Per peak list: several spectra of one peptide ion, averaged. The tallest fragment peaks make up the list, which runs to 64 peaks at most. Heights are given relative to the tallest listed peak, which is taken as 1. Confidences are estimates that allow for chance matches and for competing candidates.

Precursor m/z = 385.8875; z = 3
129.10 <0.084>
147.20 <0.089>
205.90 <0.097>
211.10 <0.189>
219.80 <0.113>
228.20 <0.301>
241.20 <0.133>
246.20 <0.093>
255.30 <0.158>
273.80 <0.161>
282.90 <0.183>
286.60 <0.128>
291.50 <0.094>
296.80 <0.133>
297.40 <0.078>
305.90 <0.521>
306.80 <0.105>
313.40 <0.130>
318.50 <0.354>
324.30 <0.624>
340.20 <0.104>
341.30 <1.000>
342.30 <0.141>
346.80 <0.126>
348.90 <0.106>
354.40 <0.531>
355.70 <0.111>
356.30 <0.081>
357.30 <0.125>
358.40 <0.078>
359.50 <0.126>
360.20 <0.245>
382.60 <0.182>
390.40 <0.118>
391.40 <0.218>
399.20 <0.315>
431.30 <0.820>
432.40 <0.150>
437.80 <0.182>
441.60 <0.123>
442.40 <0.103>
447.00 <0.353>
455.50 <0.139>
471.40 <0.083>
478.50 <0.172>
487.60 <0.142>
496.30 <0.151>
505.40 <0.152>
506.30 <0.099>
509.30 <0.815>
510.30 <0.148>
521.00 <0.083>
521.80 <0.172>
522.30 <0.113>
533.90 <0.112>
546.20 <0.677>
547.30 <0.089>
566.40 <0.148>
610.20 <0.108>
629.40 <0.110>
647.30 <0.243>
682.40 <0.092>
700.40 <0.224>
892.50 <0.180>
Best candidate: ARLPATDGQVK
Match confidence: high
Chemical formula: C49H86N16O16 | Calculated monoisotopic mass: 1154.6408 Da | Species: Escherichia coli
Peak annotations:
y1+	147.20
y2+	246.20
y4+	431.30
y5+	546.20
y5++	273.80
y6+	647.30
y6++	324.30
b3+	341.30
b4++	219.80
b5+	509.30
b5++	255.30
b6++	305.90
b10++	505.40
y1-H2O+	129.10
b7-H2O++	354.40
b9-H2O++	447.00
b2+ or y2-H2O+	228.20
y4+ iso1	432.40
b5+ iso1	510.30
y5+ iso1	547.30

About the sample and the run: Material from Escherichia coli was analysed. Fragmentation mode: CID. Expect fragment mass errors of up to 0.5 m/z.